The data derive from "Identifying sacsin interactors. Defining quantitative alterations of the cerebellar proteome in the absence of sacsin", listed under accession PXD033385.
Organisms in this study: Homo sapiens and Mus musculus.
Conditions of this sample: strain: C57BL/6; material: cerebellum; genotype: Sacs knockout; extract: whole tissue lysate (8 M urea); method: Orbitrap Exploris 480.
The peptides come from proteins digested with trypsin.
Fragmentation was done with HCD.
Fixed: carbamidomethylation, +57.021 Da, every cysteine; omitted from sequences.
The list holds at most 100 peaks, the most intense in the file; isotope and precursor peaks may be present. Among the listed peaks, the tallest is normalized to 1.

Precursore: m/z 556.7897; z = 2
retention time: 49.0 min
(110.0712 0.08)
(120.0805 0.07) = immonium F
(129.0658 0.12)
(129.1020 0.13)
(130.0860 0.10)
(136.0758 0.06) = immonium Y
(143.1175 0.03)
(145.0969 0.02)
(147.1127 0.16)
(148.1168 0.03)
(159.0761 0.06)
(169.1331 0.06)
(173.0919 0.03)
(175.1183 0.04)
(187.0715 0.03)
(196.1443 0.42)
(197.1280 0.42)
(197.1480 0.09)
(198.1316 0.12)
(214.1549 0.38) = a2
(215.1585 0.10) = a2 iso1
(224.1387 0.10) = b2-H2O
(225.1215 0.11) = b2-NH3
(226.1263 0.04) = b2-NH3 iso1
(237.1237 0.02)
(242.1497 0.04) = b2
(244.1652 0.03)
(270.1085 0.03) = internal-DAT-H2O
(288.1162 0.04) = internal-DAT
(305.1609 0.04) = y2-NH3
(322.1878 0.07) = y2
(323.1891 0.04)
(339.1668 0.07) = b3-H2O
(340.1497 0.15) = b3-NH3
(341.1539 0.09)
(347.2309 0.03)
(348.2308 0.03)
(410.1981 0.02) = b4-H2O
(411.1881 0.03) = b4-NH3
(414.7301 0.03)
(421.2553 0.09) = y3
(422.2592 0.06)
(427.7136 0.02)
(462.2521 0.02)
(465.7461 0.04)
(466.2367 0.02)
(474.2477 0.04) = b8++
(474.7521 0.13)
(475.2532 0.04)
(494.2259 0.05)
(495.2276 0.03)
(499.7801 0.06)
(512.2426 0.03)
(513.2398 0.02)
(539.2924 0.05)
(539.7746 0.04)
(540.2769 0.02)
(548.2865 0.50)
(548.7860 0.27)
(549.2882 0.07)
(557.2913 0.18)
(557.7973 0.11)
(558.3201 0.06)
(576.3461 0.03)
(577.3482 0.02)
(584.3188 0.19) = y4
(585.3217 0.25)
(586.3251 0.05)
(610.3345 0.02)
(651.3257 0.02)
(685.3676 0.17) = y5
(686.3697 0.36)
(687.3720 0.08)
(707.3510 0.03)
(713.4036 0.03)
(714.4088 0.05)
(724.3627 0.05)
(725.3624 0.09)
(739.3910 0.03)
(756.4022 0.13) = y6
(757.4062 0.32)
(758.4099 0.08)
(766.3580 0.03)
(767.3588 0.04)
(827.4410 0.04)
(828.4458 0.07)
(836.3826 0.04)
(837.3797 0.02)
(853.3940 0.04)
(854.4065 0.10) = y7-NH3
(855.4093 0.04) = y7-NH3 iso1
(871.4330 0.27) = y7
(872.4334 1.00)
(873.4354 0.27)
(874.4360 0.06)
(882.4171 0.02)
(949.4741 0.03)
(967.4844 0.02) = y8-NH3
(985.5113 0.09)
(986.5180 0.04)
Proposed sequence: QIDATYVRF
Certainty: very high, 99%
Modifications: none
Theoretical neutral mass: 1111.5662 Da
Share of listed intensity explained: 25%
Bond coverage: 7 of 8
Source protein: Protein phosphatase 1 regulatory subunit 7 (Ppp1r7, Q3UM45)
Location: 353-361
Precursor neutral mass: 1111.565 Da